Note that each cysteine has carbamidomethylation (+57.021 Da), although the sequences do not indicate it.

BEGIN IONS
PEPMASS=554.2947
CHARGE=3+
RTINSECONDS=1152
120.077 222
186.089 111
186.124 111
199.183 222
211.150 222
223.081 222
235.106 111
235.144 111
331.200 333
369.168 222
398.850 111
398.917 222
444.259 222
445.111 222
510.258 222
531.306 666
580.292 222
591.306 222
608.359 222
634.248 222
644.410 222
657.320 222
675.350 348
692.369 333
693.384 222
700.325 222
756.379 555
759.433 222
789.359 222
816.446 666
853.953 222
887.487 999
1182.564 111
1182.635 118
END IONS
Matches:
1. AATTATSAVAGDISLPSK | probable
Chemical formula: C70H121N19O27; Monoisotopic mass: 1659.8679 Da; Precursor error: -3.4 ppm; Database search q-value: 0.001; Measured neutral mass: 1659.862 Da
Explained peaks: 331.200 [y3]; 531.306 [y5]; 644.410 [y6]; 657.320 [b8-H2O]; 756.379 [b9-H2O]; 759.433 [y7]; 816.446 [y8]; 887.487 [y9]

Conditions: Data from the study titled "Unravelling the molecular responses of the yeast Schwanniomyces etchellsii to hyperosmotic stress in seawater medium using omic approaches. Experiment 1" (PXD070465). Sample conditions: organism: Schwanniomyces etchellsii; strain: CECT 11406; material: yeast cells. The protease used was trypsin. Acquired on TripleTOF 6600+.